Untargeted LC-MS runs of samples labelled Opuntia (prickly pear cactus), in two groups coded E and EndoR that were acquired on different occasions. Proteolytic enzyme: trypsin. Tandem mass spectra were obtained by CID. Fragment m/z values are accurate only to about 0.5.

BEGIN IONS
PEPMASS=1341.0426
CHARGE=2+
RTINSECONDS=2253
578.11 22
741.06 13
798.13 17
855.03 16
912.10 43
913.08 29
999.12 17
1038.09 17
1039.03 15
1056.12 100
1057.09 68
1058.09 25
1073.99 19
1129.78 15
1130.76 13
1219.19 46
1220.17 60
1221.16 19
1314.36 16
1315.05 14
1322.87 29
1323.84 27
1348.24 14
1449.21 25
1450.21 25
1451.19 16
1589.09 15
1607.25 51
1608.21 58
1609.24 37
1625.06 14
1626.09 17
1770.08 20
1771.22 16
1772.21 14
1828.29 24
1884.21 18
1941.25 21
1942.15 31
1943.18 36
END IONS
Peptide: YGSDDTTGGGYGTTEYGSGGGYGSTEGK
Conf.: high, 99%
Alternative assignments: n/a
PTMs: none; Precursor mass error: +0.8 ppm; Intensity explained: 49%; Bond coverage: 12 of 27; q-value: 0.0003
What each peak is: 578.11 y6, 741.06 y7, 798.13 y8, 855.03 y9, 912.10 y10, 913.08 y10 13C, 999.12 y11, 1038.09 y12-H2O, 1056.12 y12, 1057.09 y12 13C, 1073.99 b11, 1129.78 y24^2+, 1219.19 y13, 1348.24 y14, 1449.21 y15, 1450.21 y15 13C, 1607.25 y17